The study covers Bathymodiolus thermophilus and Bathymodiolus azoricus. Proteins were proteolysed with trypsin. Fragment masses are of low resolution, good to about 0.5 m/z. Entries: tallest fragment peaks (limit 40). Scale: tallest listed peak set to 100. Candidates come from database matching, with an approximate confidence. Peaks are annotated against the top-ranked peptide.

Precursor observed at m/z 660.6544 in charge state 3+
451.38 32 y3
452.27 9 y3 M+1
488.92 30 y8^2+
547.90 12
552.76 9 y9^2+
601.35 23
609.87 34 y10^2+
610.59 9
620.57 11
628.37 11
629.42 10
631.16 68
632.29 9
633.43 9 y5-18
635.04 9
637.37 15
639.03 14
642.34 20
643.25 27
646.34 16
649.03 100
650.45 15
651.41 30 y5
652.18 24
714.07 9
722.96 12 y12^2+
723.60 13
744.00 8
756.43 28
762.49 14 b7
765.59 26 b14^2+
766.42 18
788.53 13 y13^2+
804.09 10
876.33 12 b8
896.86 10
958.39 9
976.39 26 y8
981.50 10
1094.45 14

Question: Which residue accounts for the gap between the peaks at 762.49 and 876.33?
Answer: Peak-to-peak difference 113.84; matches asparagine (N), residue mass 114.04.

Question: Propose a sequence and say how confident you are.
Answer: ETSSMIINQPLDTVEM[+15.9949]R
Conf.: 0.99
Other candidates: -

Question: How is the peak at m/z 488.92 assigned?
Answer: m/z 488.92 corresponds to y8^2+, i.e. the last 8 residues (PLDTVEMR), charge 2+.

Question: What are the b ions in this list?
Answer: b7, b8 and b14.

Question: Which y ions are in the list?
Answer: y3, y5, y8, y9, y10, y12 and y13.

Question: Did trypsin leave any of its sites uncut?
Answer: The peptide contains none.